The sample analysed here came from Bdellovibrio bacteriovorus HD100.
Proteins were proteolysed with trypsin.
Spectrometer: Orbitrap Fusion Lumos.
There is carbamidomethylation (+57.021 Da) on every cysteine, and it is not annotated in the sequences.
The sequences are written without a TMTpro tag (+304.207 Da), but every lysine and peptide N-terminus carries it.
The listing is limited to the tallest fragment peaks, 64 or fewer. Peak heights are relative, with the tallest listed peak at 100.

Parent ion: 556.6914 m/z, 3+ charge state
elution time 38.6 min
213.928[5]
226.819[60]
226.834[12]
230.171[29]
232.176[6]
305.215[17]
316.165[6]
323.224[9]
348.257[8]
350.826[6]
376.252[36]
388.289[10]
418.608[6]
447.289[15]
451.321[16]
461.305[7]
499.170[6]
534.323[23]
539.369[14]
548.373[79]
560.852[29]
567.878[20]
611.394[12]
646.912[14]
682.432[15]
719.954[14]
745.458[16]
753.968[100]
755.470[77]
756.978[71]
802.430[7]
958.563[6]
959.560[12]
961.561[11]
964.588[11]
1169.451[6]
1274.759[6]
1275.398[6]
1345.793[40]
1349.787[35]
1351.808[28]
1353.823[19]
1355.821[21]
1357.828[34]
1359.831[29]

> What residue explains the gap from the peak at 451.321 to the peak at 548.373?
A difference of 97.052 is observed; it matches proline (P), residue mass 97.053.

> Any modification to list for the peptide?
No modifications to list.

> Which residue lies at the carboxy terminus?
K = lysine.

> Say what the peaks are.
305.215 tag ion, 348.257 a1, 376.252 b1, 447.289 b2, 451.321 y1, 534.323 b3, 539.369 y4(2+), 548.373 y2, 560.852 b6(2+), 567.878 y5(2+), 611.394 y6(2+), 646.912 y7(2+)

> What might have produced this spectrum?
AASGPKPK [99%]

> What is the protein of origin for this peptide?
Putative hemagglutinin/hemolysin-related protein (Bd0209, Q6MR86), residues 1590 to 1597.